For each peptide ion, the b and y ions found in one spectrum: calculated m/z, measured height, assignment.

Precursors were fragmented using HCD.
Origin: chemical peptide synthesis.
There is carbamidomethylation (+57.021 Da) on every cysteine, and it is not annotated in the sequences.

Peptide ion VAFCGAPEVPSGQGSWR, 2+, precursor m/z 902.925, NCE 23
171.11	1	b2
175.12	2	y1
318.18	2	b3
361.20	1	y2
448.23	1	y3
478.21	6	b4
505.25	5	y4
535.23	4	b5
600.29	4	y11^2+
606.27	59	b6
633.31	1	y5
690.33	1	y6
703.32	1	b7
744.34	11	y14^2+
777.36	2	y7
817.87	18	y15^2+
832.37	7	b8
853.39	1	y16^2+
874.42	83	y8
931.43	44	b9
973.48	9	y9
1102.53	2	y10
1115.52	1	b11
1199.58	100	y11
1270.62	4	y12
1300.60	2	b13
1327.64	12	y13
1487.67	1	y14

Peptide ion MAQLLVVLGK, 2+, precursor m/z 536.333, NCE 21
147.11	4	y1
203.08	56	b2
204.13	28	y2
317.22	23	y3
331.14	66	b3
416.29	36	y4
435.29	71	y8^2+
444.23	32	b4
470.81	16	y9^2+
515.36	57	y5
557.31	30	b5
628.44	81	y6
656.38	18	b6
741.52	100	y7
755.45	11	b7
868.53	13	b8
869.58	91	y8
940.62	41	y9

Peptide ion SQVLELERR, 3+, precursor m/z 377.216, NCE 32
166.11	18	y2^2+
175.12	36	y1
216.10	32	b2
230.63	1	y3^2+
287.18	25	y4^2+
315.17	2	b3
331.22	15	y2
351.70	19	y5^2+
408.24	76	y6^2+
457.77	100	y7^2+
460.26	3	y3
478.26	1	b8^2+
521.80	7	y8^2+
573.35	7	y4
702.39	8	y5
815.47	3	y6

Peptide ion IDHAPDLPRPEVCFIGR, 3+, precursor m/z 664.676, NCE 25
175.12	7	y1
229.12	6	b2
366.18	21	b3
437.21	26	b4
508.27	2	b9^2+
615.82	4	y10^2+
621.32	3	b11^2+
649.29	9	b6
672.37	35	y11^2+
729.88	2	y12^2+
751.39	1	y6
778.41	100	y13^2+
813.92	33	y14^2+
824.40	2	b14^2+
859.43	1	b8
880.94	2	b15^2+
882.45	7	y15^2+
939.97	3	y16^2+
977.49	1	y8
1015.53	9	b9

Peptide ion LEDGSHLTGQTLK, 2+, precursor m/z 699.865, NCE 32
147.11	69	y1
243.13	50	b2
260.20	39	y2
358.16	13	b3
361.24	29	y3
449.26	44	y8^2+
489.30	5	y4
492.78	12	y9^2+
502.21	3	b5
519.75	7	b10^2+
521.29	63	y10^2+
546.32	43	y5
578.80	97	y11^2+
639.27	43	b6
643.32	51	y12^2+
647.37	100	y6
752.36	36	b7
760.46	77	y7
853.41	23	b8
897.52	44	y8
910.43	8	b9
984.55	15	y9
1038.49	27	b10
1041.57	25	y10
1139.53	35	b11
1156.60	47	y11
1252.62	11	b12
1285.64	7	y12

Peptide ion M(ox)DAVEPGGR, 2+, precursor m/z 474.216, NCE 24
175.12	1	y1
193.61	1	y4^2+
232.14	1	y2
258.13	1	y5^2+
263.07	56	b2
289.16	3	y3
307.67	1	y6^2+
334.11	65	b3
343.19	1	y7^2+
386.21	100	y4
433.18	29	b4
515.26	83	y5
562.22	17	b5
614.33	74	y6
659.27	1	b6
685.36	41	y7
773.31	1	b8
800.39	13	y8

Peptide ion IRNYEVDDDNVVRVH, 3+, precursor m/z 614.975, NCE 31
156.08	95	y1
255.15	8	y2
305.20	14	y5^2+
338.67	11	b5^2+
362.22	11	y6^2+
388.21	8	b6^2+
411.25	25	y3
419.73	9	y7^2+
445.72	8	b7^2+
477.24	7	y8^2+
503.24	6	b8^2+
510.31	100	y4
534.76	6	y9^2+
547.30	8	b4
617.77	8	b10^2+
676.34	60	b5
723.43	15	y6
775.41	34	b6
794.89	32	b13^2+
838.45	10	y7
844.42	19	b14^2+
890.44	22	b7
953.48	8	y8
1005.46	13	b8
1068.51	15	y9
1120.49	27	b9
1234.53	21	b10

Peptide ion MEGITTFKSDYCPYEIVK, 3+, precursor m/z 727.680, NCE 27
147.11	12	y1
246.18	9	y2
261.09	54	b2
318.11	37	b3
359.27	7	y3
374.72	8	y6^2+
431.20	10	b4
454.73	2	y7^2+
488.31	4	y4
532.24	3	b5
651.37	2	y5
701.34	8	y11^2+
717.31	4	b12^2+
748.42	37	y6
774.87	13	y12^2+
825.40	18	y13^2+
875.92	73	y14^2+
908.45	10	y7
932.46	7	y15^2+
960.97	100	y16^2+
1025.50	29	y17^2+
1071.52	7	y8
1186.54	3	y9
1273.58	18	y10
1401.67	4	y11
1548.74	2	y12

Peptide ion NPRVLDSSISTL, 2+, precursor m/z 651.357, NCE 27
132.10	11	y1
233.15	47	y2
320.18	21	y3
368.20	2	b3
433.27	2	y4
435.23	11	b8^2+
467.27	4	b4
491.77	8	b9^2+
535.29	13	b10^2+
580.36	16	b5
585.81	4	b11^2+
594.34	3	y11^2+
695.38	18	b6
782.42	13	b7
869.45	59	b8
982.53	100	b9
1069.56	52	b10
1170.61	11	b11

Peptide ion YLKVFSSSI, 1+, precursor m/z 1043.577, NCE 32
132.10	1	y1
219.13	2	y2
277.15	16	b2
306.17	2	y3
393.20	2	y4
405.25	27	b3
504.32	100	b4
540.27	5	y5
639.33	5	y6
651.39	33	b5
738.42	13	b6
767.43	26	y7
825.45	10	b7
912.48	8	b8

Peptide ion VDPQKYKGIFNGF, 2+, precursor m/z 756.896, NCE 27
166.09	4	y1
215.10	5	b2
223.11	2	y2
312.16	1	b3
337.15	4	y3
440.21	1	b4
484.22	3	y4
601.32	3	y10^2+
645.85	3	b11^2+
649.85	100	y11^2+
654.32	2	y6
674.36	3	b12^2+
707.36	9	y12^2+
731.37	3	b6
782.42	3	y7
859.47	1	b7
945.48	8	y8
1029.57	3	b9
1073.58	9	y9
1176.64	3	b10
1201.64	2	y10
1298.69	4	y11

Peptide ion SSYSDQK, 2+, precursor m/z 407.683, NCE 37
147.11	43	y1
175.07	51	b2
275.17	80	y2
338.13	8	b3
390.20	35	y3
477.23	100	y4
640.29	40	y5
727.33	12	y6

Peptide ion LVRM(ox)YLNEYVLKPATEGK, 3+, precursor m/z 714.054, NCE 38
147.11	33	y1
204.13	39	y2
213.16	7	b2
333.18	14	y3
369.26	6	b3
434.22	21	y4
505.26	10	y5
518.27	6	b8^2+
602.31	100	y6
679.36	19	b5
730.41	25	y7
792.44	10	b6
843.49	18	y8
906.49	12	b7
1035.53	23	b8
1198.59	8	b9
1297.66	5	b10